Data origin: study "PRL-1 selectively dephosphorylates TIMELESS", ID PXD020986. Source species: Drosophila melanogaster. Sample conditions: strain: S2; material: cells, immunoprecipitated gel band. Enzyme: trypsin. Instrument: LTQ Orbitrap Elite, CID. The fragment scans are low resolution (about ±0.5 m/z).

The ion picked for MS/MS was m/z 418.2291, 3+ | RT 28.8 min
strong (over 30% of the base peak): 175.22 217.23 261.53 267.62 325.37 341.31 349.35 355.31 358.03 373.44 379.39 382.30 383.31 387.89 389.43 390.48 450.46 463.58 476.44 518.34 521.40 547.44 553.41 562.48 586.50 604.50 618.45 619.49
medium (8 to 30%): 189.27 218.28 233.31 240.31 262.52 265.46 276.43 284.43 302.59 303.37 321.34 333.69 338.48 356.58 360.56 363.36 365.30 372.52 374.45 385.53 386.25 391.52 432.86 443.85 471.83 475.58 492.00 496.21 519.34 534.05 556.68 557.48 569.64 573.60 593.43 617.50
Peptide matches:
#1 HLQAAQQSLTR: confident
Modifications: none; Elemental formula: C52H89N19O17; Calculated mass: 1251.6684 Da; Mass error: -2.3 ppm; Protein's organism: Drosophila melanogaster; Residues the ladder does not order: H1-Q3
Assigned peaks: y1 175.22 | y2 276.43 | y3 389.43 | y4 476.44 | y5 604.50 | b3 379.39 | b4 450.46 | b5 521.40 | b5^2 261.53 | b6^2 325.37 | b8^2 432.86 | b2-H2O 233.31